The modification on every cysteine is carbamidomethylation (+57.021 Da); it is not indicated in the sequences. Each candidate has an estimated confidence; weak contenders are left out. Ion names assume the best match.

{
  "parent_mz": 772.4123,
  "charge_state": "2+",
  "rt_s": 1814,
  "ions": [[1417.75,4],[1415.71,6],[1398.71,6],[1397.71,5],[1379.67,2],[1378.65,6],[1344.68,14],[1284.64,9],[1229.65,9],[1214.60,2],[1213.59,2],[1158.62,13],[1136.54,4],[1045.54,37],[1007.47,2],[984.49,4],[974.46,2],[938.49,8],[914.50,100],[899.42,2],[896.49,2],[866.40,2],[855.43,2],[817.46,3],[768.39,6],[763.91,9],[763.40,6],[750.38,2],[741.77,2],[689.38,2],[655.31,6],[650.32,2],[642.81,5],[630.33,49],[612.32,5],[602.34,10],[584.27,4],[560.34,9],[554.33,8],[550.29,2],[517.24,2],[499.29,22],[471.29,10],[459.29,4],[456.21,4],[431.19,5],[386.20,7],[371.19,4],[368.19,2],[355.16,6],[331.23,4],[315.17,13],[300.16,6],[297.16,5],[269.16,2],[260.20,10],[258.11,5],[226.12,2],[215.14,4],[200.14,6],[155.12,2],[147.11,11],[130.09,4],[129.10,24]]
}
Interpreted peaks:
| m/z | ion |
|---|---|
| 147.11 | y1 |
| 260.20 | y2 |
| 331.23 | y3 |
| 459.29 | y4 |
| 560.34 | y5 |
| 689.38 | y6 |
| 914.50 | y8 |
| 1045.54 | y9 |
| 1158.62 | y10 |
| 1229.65 | y11 |
| 1344.68 | y12 |
| 1415.71 | y13 |
| 200.14 | b2 |
| 315.17 | b3 |
| 386.20 | b4 |
| 499.29 | b5 |
| 630.33 | b6 |
| 855.43 | b8 |
| 984.49 | b9 |
| 1213.59 | b11 |
| 1284.64 | b12 |
| 642.81 | b12++ |
| 1397.71 | b13 |
| 129.10 | y1-H2O |
| 130.09 | y1-NH3 |
| 896.49 | y8-H2O |
| 1398.71 | y13-NH3 |
| 297.16 | b3-H2O |
| 368.19 | b4-H2O |
| 612.32 | b6-H2O |
| 471.29 | a5 |
| 602.34 | a6 |
| 763.40 | precursor-H2O++ |
| 763.91 | precursor-NH3++ |
| 226.12 | internal PQ |
| 258.11 | internal QE |
| 300.16 | internal DAL |
| 355.16 | internal PQE |
| 371.19 | internal ADAL |
| 431.19 | internal DALM |
| 456.21 | internal PQET |
| 584.27 | internal PQETQ |
| 655.31 | internal PQETQA |
| 1214.60 | b11 M+1 |
Call: KADALMPQETQALK
Probability correct: 99%
Molecular formula: C66H114N18O22S; Precursor error: +1.6 ppm; Explained intensity: 88%; Source protein: Septin-1 (SEPTIN1, Q8WYJ6); Taxon: Homo sapiens

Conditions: Species: Homo sapiens. Fragmentation by HCD.